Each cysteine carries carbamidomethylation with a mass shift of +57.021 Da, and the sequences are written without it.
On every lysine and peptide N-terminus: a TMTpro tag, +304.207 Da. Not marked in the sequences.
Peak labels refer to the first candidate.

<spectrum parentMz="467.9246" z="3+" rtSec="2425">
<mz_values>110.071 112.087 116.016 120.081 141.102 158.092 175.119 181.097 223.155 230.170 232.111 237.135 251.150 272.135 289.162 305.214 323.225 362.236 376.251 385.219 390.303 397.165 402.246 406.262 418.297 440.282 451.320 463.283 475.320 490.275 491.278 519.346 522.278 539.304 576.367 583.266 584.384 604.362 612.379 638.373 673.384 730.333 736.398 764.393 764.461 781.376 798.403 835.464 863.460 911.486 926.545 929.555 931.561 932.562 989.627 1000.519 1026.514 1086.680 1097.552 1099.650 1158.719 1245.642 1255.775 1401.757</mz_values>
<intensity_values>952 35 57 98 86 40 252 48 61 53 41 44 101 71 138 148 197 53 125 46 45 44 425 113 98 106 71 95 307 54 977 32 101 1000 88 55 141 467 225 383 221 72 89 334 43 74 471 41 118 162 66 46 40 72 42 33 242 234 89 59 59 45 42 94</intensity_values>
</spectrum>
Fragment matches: y1 = 175.119 | y2 = 289.162 | y3 = 402.246 | y4 = 539.304 | y5 = 638.373 | y6 = 798.403 | y7 = 911.486 | y8 = 1026.514 | b1 = 376.251 | b2 = 491.278 | b3 = 604.362 | b4 = 764.393 | b5 = 863.460 | b6 = 1000.519 | y1-NH3 = 158.092 | y2-NH3 = 272.135 | y3-NH3 = 385.219 | y4-NH3 = 522.278 | y6-NH3 = 781.376 | a2 = 463.283 | a3 = 576.367 | a4 = 736.398 | a5 = 835.464 | parent = 1401.757 | internal HL-CO = 223.155 | internal VH = 237.135 | internal HL = 251.150 | internal CVH = 397.165 | immonium H = 110.071 | immonium R-NH3 = 112.087 | cleaved tag = 305.214
Possible peptides:
1. ADICVHLNR (prob. 99%)
Modifications: only the fixed ones
Chemical formula: C53[13C]7H101N17[15N]2O17S
Precursor mass error: +0.0 ppm
Explained intensity: 71%
Backbone bonds with an ion: 8 of 8
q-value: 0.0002
Precursor neutral mass: 1400.752 Da

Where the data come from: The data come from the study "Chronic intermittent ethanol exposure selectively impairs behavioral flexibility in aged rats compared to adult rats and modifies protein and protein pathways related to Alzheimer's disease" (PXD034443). Source organism: Rattus norvegicus. Experimental condition: material: hippocampus; time: young adult (8 weeks old at start); tmt mix: ethanol gavage and water gavage rats; fraction: 24. Enzymatic digestion was performed using trypsin. Acquisition instrument: Q Exactive HF.